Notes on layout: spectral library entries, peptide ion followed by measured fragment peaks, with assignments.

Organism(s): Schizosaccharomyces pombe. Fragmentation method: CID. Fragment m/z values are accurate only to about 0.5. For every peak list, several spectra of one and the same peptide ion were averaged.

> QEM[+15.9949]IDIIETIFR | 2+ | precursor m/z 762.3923
283.10 2
322.20 4 y2
388.20 7 b3-17
406.10 1
435.20 2 y3
461.30 2
473.20 2
500.30 2
518.30 1
536.40 7 y4
537.50 2 y4 isotope
587.40 1
600.20 1
603.10 1
608.30 4
615.50 3
616.30 14 b5-17
617.30 2 b5-17 isotope
633.30 2
643.20 2
647.80 3
665.40 13 y5
666.40 3 y5 isotope
676.70 2
685.00 2
687.10 2
690.50 2
701.10 2
705.70 6
707.70 2
715.50 2
718.50 3
721.40 6
722.10 5
726.40 3
728.80 10
729.30 9 b6-17
730.20 5 b6-17 isotope
732.40 3
739.50 2
744.50 12
745.20 5
746.20 2
747.30 3
749.60 7
750.40 4
753.60 100 parent-18^2
754.00 16
767.80 2
778.50 17 y6
779.60 6 y6 isotope
794.50 2
832.50 2
842.40 4 b7-17
843.50 2 b7-17 isotope
859.40 4 b7
860.40 1 b7 isotope
869.30 1
891.40 6
892.60 3
893.40 2
897.20 3
907.70 2
923.90 2
970.60 3 b8-18
972.40 4
988.60 2
999.10 2
1006.50 10 y8
1007.70 4
1053.90 1
1062.70 2
1072.20 2
1090.00 1
1102.40 1
1119.70 4 y9
1167.40 4
1168.40 2
1185.90 1
1202.40 2
1266.60 3
1349.50 1
Probability: 0.99

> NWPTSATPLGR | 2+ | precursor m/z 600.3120
224.20 2
239.20 3
256.10 2
266.00 2
273.20 12 a2
283.10 8 b2-18
284.20 5
301.00 17 b2
302.20 2
441.50 4
442.30 7 y4
443.10 2 y4 isotope
450.40 16 y9^2
480.60 2
483.60 2
484.40 6
485.40 3
486.90 2
494.10 4
500.20 4
503.20 2
508.20 2
511.40 2
518.90 4
536.80 2
541.40 2
542.00 2
543.30 11 y5
544.30 2 y5 isotope
547.30 2
548.20 4
550.90 3
551.50 2
552.60 2
553.50 3
554.50 2
555.50 2
557.70 4
558.70 2
563.20 3
564.20 27
564.60 35
566.10 2
567.60 2
568.70 6
570.20 2
571.10 2
572.50 4
573.30 5
614.20 3
625.00 2
629.20 2
631.40 2
640.30 2 b6-17
657.20 2 b6
658.80 2
662.10 2
667.50 2
675.60 3
683.30 3
695.40 3
696.20 3
701.40 4 y7
702.60 2 y7 isotope
710.60 3
712.30 2
723.50 2
734.20 2
738.60 2
740.00 2
741.20 3
742.30 2
743.50 3
750.60 2
758.40 3 b7
759.50 3
760.50 2
769.10 4
769.70 2
771.70 2
776.20 2
776.80 2
790.10 2
794.50 2
798.80 2
799.60 2
802.20 3
804.00 2
804.70 3
809.40 2
812.60 2
818.30 2
843.40 2
881.50 8 y9-18
882.50 3
899.40 100 y9
900.50 23 y9 isotope
923.20 3
938.40 5
939.30 2
Probability: 0.99

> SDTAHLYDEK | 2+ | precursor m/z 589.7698
202.90 1
222.20 7
240.10 7
241.30 1
242.00 2
258.00 31 y2-18
259.10 4
276.10 35 y2 or a3
277.20 4
285.60 2
286.10 3 b3-18
304.30 2
310.30 1
329.10 1
357.10 3 b4-18
373.20 1
375.00 1
391.30 5 y3
395.30 1
397.20 1
402.70 6 y6^2
412.20 2
423.20 2
438.30 2
440.30 2
441.50 2
443.50 2
462.60 1
466.10 2
467.50 2
468.40 1
475.40 1
476.10 2
479.70 5
484.20 8 a5
485.40 2
488.90 41 y8^2
490.20 1
493.60 1
494.20 3 b5-18
497.40 1
500.30 2
510.50 1
512.20 10 b5
513.20 2 b5 isotope
523.30 1
529.20 5
530.30 6
535.50 1
538.20 2
541.40 2
545.50 2
546.60 3
550.60 1
551.40 1
553.70 5
554.30 16 y4
555.40 3 y4 isotope
556.70 2
558.30 3
559.40 3
562.30 2
563.40 1
565.80 1
607.30 3 b6-18
625.30 15 b6
626.30 4 b6 isotope
658.30 2
659.30 1
667.30 19 y5
668.40 5 y5 isotope
701.30 10
702.40 2
770.40 1
786.30 2
788.30 10 b7
789.40 3 b7 isotope
804.30 22 y6
805.40 5 y6 isotope
830.30 2
875.30 9 y7
876.50 3
885.30 8 b8-18
886.30 4 b8-18 isotope
903.20 100 b8
904.40 30
976.50 4 y8
977.50 2 y8 isotope
1014.40 2 b9-18
1032.30 13 b9
1033.40 5 b9 isotope
1050.50 2
Probability: 0.99